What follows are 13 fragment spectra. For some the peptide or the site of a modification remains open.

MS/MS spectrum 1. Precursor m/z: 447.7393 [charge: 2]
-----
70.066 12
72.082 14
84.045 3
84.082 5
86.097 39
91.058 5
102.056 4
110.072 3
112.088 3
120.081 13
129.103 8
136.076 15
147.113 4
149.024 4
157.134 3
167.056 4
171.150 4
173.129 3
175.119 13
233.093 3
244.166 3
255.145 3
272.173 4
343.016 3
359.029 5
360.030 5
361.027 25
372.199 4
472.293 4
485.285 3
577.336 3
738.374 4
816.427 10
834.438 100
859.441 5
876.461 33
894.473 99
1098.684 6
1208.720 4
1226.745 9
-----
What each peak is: none
Possible sequences: unassigned

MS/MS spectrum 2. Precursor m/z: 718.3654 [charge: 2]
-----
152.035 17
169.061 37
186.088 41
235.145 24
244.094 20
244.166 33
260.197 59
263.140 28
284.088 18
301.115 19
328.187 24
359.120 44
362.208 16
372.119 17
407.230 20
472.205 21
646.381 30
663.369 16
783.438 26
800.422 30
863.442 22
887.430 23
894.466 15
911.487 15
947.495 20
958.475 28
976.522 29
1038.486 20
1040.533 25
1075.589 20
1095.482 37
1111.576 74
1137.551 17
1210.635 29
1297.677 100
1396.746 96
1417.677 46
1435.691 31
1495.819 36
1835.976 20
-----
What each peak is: none
Possible sequences: no confident match

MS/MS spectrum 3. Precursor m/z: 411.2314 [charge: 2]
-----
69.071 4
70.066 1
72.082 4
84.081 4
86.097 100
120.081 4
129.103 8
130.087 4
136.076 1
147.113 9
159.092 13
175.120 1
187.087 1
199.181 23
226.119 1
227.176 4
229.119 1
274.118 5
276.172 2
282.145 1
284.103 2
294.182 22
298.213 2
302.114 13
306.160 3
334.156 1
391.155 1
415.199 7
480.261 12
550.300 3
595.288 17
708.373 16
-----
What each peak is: y1 +R = 175.120, y4 +SFA = 480.261, y5 +S[Formyl] = 595.288, y6 +I = 708.373, b2 +LI = 227.176, a2 = 199.181, int(IS[Formyl]) = 229.119, immonium L/I = 86.097, immonium F = 120.081
Possible sequences:
1) LIS[Formyl]SFAR [highly likely]
Mass error: +4.8 ppm
Cleavages seen: 4 of 6

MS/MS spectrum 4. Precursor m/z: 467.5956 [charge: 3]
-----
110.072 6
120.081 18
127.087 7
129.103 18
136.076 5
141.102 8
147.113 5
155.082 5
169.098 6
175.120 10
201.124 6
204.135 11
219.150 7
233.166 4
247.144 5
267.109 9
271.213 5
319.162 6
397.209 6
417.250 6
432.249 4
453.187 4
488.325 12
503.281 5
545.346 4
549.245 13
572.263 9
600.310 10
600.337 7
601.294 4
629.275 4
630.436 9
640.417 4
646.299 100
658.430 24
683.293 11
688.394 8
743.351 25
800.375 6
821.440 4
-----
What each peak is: y1 +R = 175.120, y5 = 549.245, y6 +P = 646.299, y7 +P = 743.351, y8 +G = 800.375, b4 = 488.325, b6 +IG = 658.430, y6-17 = 629.275, b6-18 = 640.417, a6 = 630.436, int(GP-28) = 127.087, int(GP) = 155.082, int(VF-28) = 219.150, int(VF) = 247.144, int(VFIG) = 417.250, immonium F = 120.081
Possible sequences:
1) KIVFIGPPGS[Formyl]AMR [more likely than not]

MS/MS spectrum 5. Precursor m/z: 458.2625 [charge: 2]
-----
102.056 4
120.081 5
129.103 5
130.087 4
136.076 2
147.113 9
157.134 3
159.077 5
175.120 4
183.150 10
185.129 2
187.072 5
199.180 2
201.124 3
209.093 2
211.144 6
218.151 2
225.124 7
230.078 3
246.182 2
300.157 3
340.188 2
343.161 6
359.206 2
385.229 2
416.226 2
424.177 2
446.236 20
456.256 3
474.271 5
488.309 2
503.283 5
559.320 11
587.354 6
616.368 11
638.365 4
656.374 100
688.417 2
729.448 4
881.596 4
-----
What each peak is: y1 +K = 147.113, y2 +V = 246.182, y5 +ADA = 503.283, y6 +L = 616.368, y7 +I = 729.448, b2 +DA = 187.072, b3 +I = 300.157, y1-18 = 129.103, y1-17 = 130.087, a2 = 159.077
Possible sequences:
1) DAILADAVK [highly likely]
Mass error: +3.4 ppm
Cleavages seen: 5 of 8

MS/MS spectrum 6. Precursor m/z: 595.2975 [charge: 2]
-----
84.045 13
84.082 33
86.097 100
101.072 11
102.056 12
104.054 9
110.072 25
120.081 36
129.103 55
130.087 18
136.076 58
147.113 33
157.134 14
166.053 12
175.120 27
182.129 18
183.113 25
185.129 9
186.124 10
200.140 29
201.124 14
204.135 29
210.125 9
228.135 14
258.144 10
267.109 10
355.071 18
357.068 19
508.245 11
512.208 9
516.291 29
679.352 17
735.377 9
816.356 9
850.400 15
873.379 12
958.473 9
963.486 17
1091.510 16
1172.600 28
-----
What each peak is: y1 +K = 147.113, y2 +G = 204.135, b6 = 816.356, b7 +G = 873.379, y1-18 = 129.103, y1-17 = 130.087, y2-18 = 186.124, int(GLG) = 228.135, immonium E-18 = 84.045, immonium K-17 = 84.082, immonium L/I = 86.097, immonium E = 102.056, immonium M = 104.054
Possible sequences:
1) [Formyl]-REEIMEGLGK [less likely]

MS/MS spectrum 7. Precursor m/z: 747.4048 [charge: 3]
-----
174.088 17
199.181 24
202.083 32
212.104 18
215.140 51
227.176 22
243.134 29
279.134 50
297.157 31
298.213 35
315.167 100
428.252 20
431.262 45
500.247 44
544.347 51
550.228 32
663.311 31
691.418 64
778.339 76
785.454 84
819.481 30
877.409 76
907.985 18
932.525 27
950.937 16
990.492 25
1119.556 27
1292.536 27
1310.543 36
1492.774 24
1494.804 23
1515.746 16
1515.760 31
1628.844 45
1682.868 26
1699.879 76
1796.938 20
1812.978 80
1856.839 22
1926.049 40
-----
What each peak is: y5 = 500.247, y13 = 1515.760, y14 +I = 1628.844, y15 +A = 1699.879, y16 +L = 1812.978, y17 +I = 1926.049, b2 +NS = 202.083, b3 +L = 315.167, b4 +I = 428.252, y15-17 = 1682.868, b3-18 = 297.157, a2 = 174.088, int(ILA) = 298.213
Possible sequences:
1) NSLILAILDEYRPNKPNVGN [highly likely]
Mass error: -1.6 ppm
Cleavages seen: 7 of 19

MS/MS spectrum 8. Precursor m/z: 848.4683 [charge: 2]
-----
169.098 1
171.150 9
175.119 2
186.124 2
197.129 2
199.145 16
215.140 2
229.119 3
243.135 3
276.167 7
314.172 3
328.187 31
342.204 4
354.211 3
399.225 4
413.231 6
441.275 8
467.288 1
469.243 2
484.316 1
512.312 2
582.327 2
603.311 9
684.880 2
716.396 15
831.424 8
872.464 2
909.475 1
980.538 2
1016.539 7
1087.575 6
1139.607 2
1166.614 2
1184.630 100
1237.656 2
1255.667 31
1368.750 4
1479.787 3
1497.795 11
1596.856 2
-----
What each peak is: y1 +R = 175.119, y2 +T = 276.167, y5 +PTE = 603.311, y6 +L = 716.396, y7 +D = 831.424, y8 +K[Carbamidomethyl] = 1016.539, y9 +A = 1087.575, y10 +P = 1184.630, y11 +A = 1255.667, y12 +I = 1368.750, y12^2 = 684.880, y13 +E = 1497.795, y14 +V = 1596.856, b2 +VV = 199.145, b3 +E = 328.187, b4 +I = 441.275, b5 +A = 512.312, b9 = 980.538, y10-18 = 1166.614, y11-18 = 1237.656, y13-18 = 1479.787, a2 = 171.150, a5 = 484.316, int(AP) = 169.098, int(EI-28) = 215.140, int(VE) = 229.119, int(EI) = 243.135, int(EIA) = 314.172, int(VEI) = 342.204, int(PAK[Carbamidomethyl]) = 354.211, int(PAK[Carbamidomethyl]D) = 469.243, int(PAK[Carbamidomethyl]DL) = 582.327
Possible sequences:
1) VVEIAPAK[Carbamidomethyl]DLPTETR [highly likely]
Mass error: +1.0 ppm
Cleavages seen: 12 of 14

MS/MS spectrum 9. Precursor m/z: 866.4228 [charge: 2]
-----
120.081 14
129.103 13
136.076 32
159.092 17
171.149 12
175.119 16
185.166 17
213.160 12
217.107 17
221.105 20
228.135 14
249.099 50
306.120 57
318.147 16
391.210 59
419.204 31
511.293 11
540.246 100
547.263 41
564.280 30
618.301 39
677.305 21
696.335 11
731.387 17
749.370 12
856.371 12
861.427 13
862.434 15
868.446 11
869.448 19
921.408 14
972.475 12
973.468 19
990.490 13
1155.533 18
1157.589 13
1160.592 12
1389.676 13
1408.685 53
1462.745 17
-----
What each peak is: y7 = 856.371, y9 +WI = 1155.533, b2 +VL = 213.160, y1-18 = 129.103, b8-18 = 973.468, a2 = 185.166, immonium Y = 136.076, immonium W = 159.092
Possible sequences:
1) VLNSYWIN[Deamidated]QDSTYK [less likely]
2) VLNSYWINQ[Deamidated]DSTYK [less likely]
The doubt is over which residue is modified.

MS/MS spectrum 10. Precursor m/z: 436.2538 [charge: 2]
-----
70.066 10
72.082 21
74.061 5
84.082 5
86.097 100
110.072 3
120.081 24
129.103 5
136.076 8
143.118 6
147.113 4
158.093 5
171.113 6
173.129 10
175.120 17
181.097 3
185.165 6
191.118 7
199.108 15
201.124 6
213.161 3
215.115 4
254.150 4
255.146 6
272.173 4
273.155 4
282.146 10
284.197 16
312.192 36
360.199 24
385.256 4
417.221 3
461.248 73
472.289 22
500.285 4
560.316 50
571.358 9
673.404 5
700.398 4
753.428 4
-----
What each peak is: y1 +R = 175.120, y4 +GAG = 360.199, y5 +T = 461.248, y6 +V = 560.316, y7 +L = 673.404, b2 +[Formyl]-VA = 199.108, b3 +L = 312.192, y1-17 = 158.093, y2-17 = 215.115, b2-18 = 181.097, a2 = 171.113, a3 = 284.197, int(VT-28) = 173.129, int(LV-28) = 185.165, int(VT) = 201.124, int(LV) = 213.161, immonium V = 72.082, immonium T = 74.061, immonium L/I = 86.097
Possible sequences:
1) [Formyl]-VALVTGAGR [highly likely]
Mass error: +0.8 ppm
Cleavages seen: 5 of 8

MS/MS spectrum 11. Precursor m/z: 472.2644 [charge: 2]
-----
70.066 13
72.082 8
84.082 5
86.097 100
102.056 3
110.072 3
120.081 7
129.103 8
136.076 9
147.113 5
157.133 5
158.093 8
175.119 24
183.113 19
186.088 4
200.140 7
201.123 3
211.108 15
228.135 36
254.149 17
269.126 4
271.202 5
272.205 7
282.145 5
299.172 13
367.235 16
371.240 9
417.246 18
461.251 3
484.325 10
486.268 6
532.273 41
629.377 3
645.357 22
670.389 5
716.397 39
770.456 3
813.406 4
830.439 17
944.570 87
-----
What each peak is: y1 +R = 175.119, y3 +LT[Formyl] = 417.246, y4 +D = 532.273, y5 +L = 645.357, y6 +A = 716.397, y7 +N = 830.439, b2 +LN = 228.135, b3 +A = 299.172, y1-17 = 158.093, y7-17 = 813.406, b2-17 = 211.108, b3-17 = 282.145, a2 = 200.140, int(NA) = 186.088, immonium L/I = 86.097
Possible sequences:
1) LNALDLT[Formyl]R [highly likely]
Mass error: +0.8 ppm
Cleavages seen: 6 of 7

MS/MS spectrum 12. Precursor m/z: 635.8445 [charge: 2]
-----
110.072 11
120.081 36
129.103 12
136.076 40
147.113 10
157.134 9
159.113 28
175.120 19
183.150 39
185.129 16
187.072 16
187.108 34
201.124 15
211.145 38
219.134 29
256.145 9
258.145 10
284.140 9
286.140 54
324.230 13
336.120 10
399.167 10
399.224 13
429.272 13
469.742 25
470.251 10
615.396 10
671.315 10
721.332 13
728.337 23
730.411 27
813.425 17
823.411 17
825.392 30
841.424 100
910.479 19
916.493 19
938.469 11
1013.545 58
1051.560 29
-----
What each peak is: y1 +R = 175.120, y6 = 730.411, y7 +W = 916.493, y8 +P = 1013.545, b2 +SV = 187.108, b3 +A = 258.145, a2 = 159.113, int(PWD) = 399.167
Possible sequences:
1) SVAPWDIVIS[Formyl]R [highly likely]
Mass error: +2.1 ppm
Cleavages seen: 5 of 10

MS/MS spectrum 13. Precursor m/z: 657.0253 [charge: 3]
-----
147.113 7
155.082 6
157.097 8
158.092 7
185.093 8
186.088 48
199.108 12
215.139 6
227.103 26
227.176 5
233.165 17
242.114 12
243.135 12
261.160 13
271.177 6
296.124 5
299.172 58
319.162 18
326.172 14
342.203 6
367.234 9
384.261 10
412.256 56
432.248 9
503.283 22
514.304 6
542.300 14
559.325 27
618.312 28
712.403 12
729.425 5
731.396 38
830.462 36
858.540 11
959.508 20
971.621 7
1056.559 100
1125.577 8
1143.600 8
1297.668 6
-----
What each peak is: y1 +K = 147.113, y3 +GD = 319.162, y4 +L = 432.248, y5 +A = 503.283, y6 +D = 618.312, y7 +I = 731.396, y8 +V = 830.462, y9 +E = 959.508, y10 +P = 1056.559, y11 +S = 1143.600, y13 +GP = 1297.668, b2 +[Carbamidomethyl]-AG = 186.088, b3 +L = 299.172, b4 +I = 412.256, b5 +F = 559.325, b7 +IG = 729.425, y11-18 = 1125.577, a2 = 158.092, a3 = 271.177, a4 = 384.261, int(GP) = 155.082, int(PS-28) = 157.097, int(PS) = 185.093, int(PE-28) = 199.108, int(PE) = 227.103, int(LI) = 227.176, int(IF-28) = 233.165, int(GPS) = 242.114, int(IF) = 261.160, int(PEV) = 326.172, int(EVI) = 342.203
Possible sequences:
1) [Carbamidomethyl]-AGLIFIGPSPEVIDALGDK [more likely than not]

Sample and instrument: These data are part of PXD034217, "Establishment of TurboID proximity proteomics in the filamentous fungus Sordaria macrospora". Organism of origin: Sordaria macrospora. The study establishes TurboID-based proximity labeling (BioID) in the filamentous fungus Sordaria macrospora, using the STRIPAK complex interactor SCI1 as bait. Four biological replicates of a deletion strain complemented with SCI1-TurboID and four of a control strain expressing free TurboID were biotin-boosted, and biotinylated proteins were affinity-enriched and quantified label-free. Proteins were proteolysed with trypsin. Instrument | Q Exactive HF. Peaks come from MaxQuant's processed lists, in which most multiply charged fragments are given as 1+.